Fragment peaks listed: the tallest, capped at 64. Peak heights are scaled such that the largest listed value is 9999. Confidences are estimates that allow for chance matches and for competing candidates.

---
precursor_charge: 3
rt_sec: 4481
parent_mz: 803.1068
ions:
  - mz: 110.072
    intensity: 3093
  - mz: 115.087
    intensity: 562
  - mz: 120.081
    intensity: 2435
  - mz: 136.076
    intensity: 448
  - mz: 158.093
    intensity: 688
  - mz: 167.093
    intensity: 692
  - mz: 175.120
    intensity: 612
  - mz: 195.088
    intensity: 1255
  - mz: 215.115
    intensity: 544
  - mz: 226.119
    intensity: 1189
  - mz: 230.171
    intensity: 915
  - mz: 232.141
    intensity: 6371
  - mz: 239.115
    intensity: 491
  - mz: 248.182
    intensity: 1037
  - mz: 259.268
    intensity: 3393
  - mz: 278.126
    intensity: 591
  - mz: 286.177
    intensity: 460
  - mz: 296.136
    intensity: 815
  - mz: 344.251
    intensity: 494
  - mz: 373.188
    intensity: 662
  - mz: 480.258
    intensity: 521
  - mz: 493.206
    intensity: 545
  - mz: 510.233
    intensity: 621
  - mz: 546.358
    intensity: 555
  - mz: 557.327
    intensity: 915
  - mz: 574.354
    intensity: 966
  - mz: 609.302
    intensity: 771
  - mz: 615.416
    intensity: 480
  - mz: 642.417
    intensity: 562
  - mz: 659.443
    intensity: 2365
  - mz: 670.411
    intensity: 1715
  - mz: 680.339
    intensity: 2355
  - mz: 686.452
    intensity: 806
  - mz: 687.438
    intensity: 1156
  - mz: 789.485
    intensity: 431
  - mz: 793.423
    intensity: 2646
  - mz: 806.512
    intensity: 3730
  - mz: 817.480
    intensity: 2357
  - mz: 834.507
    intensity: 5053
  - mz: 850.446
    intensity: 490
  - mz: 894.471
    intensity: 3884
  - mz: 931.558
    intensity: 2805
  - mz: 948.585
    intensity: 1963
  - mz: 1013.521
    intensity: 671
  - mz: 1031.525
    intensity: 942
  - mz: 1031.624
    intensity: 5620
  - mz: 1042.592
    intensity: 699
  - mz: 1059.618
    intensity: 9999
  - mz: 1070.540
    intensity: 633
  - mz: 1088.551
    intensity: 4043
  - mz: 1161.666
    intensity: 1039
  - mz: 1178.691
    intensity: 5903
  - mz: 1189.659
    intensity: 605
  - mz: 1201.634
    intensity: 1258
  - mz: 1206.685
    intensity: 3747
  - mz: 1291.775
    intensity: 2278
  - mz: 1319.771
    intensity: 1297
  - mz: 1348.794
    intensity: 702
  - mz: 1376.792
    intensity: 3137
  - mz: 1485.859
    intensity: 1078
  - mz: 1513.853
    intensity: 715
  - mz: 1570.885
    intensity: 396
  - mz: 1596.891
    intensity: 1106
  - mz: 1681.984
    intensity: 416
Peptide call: [TMT6plex]-RSTIFPQFIGHTIAVYDGR - 0.99
Modifications: a TMT 6/10/11-plex tag on the N-terminus
Error: -1.1 ppm
Protein match: Small ribosomal subunit protein uS19 (rpsS, P21476)
Position in protein: 37-55
Organism: Bacillus subtilis
Measured neutral mass: 2406.299 Da
Residues the ladder does not order: R1-T3, Y16-D17
Assignments:
  175.120 y1
  232.141 y2
  510.233 y4
  609.302 y5
  680.339 y6
  793.423 y7
  894.471 y8
  1031.525 y9
  1088.551 y10
  1201.634 y11
  574.354 b3
  687.438 b4
  834.507 b5
  931.558 b6
  1059.618 b7
  1206.685 b8
  1319.771 b9
  1376.792 b10
  1513.853 b11
  158.093 y1-NH3
  215.115 y2-NH3
  493.206 y4-NH3
  1013.521 y9-H2O
  1070.540 y10-H2O
  557.327 b3-NH3
  670.411 b4-NH3
  817.480 b5-NH3
  1042.592 b7-NH3
  1189.659 b8-NH3
  1596.891 b12-H2O
  546.358 a3
  659.443 a4
  806.512 a5
  1031.624 a7
  1178.691 a8
  1291.775 a9
  1348.794 a10
  1485.859 a11
  167.093 internal GH-CO
  195.088 internal GH
  226.119 internal PQ
  239.115 internal HT
  278.126 internal GHT-H2O
  286.177 internal TIA
  296.136 internal GHT
  373.188 internal FPQ
  110.072 immonium H
  120.081 immonium F
  136.076 immonium Y
  230.171 cleaved tag

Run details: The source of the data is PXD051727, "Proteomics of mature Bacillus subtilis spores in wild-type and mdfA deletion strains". Species: Bacillus subtilis PY79. Sample conditions: strain: PY79; material: mature spores; extract: high pH reversed-phase peptide fraction; fraction: 8. Enzyme: trypsin. The data come from Orbitrap Fusion.